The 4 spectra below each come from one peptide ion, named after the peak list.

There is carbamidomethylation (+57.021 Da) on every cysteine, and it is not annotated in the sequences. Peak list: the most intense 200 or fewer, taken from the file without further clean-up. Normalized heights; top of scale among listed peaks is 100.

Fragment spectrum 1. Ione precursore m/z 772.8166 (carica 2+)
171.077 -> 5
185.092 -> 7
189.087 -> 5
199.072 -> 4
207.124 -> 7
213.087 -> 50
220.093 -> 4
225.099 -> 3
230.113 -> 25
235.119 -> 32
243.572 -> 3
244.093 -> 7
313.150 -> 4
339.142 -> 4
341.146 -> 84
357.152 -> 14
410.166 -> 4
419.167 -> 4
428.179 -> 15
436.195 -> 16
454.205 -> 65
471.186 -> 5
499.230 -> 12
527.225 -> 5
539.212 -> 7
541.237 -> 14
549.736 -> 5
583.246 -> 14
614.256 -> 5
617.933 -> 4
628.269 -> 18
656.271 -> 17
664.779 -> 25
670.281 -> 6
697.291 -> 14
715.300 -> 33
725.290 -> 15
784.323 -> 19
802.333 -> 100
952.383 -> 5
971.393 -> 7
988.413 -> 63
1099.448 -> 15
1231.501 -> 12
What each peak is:
220.093,y2 +SN
357.152,y3 +H
454.205,y4 +P
541.237,y5 +S
628.269,y6 +S
715.300,y7 +S
802.333,y8 +S
988.413,y9 +W
1231.501,y11 +DQ
664.779,y12^2 +P
339.142,y3-H2O
436.195,y4-H2O
697.291,y7-H2O
784.323,y8-H2O
971.393,y9-NH3
1099.448,y10-NH3
549.736,y10-H2O^2
656.271,y12-NH3^2
199.072,b2-H2O
539.212,b5-H2O
725.290,b6-H2O
189.087,a2
185.092,int. SP
207.124,int. PH-CO
213.087,int. PD
225.099,int. HS
235.119,int. PH
244.093,int. DQ
341.146,int. PDQ
428.179,int. SPDQ
527.225,int. PDQW
614.256,int. PDQWS
Best match: ESPDQWSSSSPHSN
Estimated probability: 99%
Close rivals: none found
PTMs: none | Protein's organism: Mus musculus

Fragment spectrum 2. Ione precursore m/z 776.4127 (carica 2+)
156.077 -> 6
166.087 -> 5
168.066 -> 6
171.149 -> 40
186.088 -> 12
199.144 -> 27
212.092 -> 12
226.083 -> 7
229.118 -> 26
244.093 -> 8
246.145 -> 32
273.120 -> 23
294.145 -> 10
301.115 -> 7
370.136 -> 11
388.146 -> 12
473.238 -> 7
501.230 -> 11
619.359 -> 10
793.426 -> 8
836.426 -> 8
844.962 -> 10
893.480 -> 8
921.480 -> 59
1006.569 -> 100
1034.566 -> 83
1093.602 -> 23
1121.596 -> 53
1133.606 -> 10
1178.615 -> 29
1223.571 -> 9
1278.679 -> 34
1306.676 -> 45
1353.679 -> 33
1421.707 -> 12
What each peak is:
246.145,y2 +NL
1353.679,y12
199.144,b2 +VV
619.359,b5 +TYR
793.426,b7 +SS
921.480,b8 +Q
1034.566,b9 +I
1121.596,b10 +S
1178.615,b11 +G
1306.676,b12 +Q
229.118,y2-NH3
501.230,y5-NH3
171.149,a2
893.480,a8
1006.569,a9
1093.602,a10
1278.679,a12
186.088,int. GQ
273.120,int. SGQ
Best match: VVTYRSSQISGQNL
Estimated probability: 99%
Close rivals: none found
PTMs: none | Protein's organism: Mus musculus

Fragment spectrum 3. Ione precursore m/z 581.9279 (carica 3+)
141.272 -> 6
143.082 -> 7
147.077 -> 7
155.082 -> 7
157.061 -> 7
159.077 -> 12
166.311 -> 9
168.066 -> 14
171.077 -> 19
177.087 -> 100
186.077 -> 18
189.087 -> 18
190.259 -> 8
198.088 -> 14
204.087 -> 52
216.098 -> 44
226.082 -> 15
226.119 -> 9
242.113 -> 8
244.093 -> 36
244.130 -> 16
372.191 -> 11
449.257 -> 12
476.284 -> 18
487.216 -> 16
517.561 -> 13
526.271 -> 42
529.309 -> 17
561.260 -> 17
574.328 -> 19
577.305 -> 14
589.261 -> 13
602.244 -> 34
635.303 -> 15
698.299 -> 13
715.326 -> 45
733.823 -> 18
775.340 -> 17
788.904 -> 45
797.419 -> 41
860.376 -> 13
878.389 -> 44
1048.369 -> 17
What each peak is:
177.087,y2 +SA
244.093,b2 +NE
372.191,b3 +K
487.216,b4 +D
602.244,b5 +D
715.326,b6 +L
878.389,b7 +Y
561.260,b9^2 +KD
733.823,b13^2
159.077,y2-H2O
226.082,b2-H2O
698.299,b6-NH3
860.376,b7-H2O
775.340,b14-H2O^2
216.098,a2
171.077,int. TS-H2O
189.087,int. TS
244.130,int. KD
Best match: NEKDDLYKDSSGNTSA
Estimated probability: 99%
Close rivals: none found
PTMs: none

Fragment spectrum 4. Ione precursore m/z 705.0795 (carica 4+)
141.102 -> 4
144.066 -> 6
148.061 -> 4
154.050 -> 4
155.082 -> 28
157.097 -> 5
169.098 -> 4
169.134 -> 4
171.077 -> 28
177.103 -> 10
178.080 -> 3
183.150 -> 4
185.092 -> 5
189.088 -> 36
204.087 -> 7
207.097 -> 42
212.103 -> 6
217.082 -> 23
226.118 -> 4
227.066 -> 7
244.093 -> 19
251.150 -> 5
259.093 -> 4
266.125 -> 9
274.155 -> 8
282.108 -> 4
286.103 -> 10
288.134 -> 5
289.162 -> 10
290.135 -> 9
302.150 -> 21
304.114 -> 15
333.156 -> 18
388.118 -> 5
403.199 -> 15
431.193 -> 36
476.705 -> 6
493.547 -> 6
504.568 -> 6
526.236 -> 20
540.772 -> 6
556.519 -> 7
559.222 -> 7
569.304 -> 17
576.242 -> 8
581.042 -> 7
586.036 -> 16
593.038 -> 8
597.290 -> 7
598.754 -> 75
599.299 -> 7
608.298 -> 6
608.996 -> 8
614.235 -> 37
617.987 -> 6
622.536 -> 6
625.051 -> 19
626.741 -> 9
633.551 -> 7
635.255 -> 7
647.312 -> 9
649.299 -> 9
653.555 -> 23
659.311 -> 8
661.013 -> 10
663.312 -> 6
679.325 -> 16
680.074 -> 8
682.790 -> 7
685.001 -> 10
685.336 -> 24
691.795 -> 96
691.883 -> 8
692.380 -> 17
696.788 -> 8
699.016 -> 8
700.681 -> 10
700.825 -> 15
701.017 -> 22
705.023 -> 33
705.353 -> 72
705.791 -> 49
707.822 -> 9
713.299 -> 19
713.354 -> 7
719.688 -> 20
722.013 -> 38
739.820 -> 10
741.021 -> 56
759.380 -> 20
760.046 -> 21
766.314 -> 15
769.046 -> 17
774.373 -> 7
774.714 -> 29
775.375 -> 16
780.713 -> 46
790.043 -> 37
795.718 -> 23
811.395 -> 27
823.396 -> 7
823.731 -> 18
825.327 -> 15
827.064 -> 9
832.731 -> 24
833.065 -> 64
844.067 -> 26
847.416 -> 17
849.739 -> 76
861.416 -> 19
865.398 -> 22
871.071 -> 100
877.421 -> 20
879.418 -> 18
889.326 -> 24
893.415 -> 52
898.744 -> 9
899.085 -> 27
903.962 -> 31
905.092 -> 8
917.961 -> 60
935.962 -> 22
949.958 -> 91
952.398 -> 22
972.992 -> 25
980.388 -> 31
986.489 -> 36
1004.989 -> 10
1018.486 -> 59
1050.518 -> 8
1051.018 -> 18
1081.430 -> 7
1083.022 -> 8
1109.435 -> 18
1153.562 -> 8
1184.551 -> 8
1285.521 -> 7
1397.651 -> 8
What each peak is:
207.097,y2 +TS
608.298,y20^4
388.118,b3 +(pyro)-QEM(ox)
889.326,b7
739.820,b11^2
493.547,b11^3
893.415,b14^2 +PPI
949.958,b15^2 +I
1018.486,b16^2 +H
679.325,b16^3
722.013,b17^3 +Q
741.021,b18^3 +G
1184.551,b19^2 +F
790.043,b19^3
832.731,b20^3 +Q
871.071,b21^3 +D
189.088,y2-H2O
304.114,y3-H2O
825.327,b7-CH4SO
700.825,precursor-NH3^4
333.156,int. QGF
833.065,b20^3 M+1
Best match: (pyro)-QEM(ox)EKEDRRYNPPIIHQGFQDTS
Estimated probability: 90%
Close rivals: none found
PTMs: cyclisation to pyroglutamate on the N-terminus and oxidation on M3 | Protein's organism: Mus musculus

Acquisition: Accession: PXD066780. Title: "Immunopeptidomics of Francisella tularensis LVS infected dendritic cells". MHC-II (I-Ab) complexes were immunoprecipitated with Y-3P antibody, acid-eluted and cleaned by SCX and C18 solid-phase extraction. Bacterial pellets were lysed in SDC and digested with Lys-C/trypsin. Nano-LC C18 reversed phase with positive-mode HCD DDA on a Q Exactive. Enzyme: none (no digestion step). Mass spectrometer used: Q Exactive.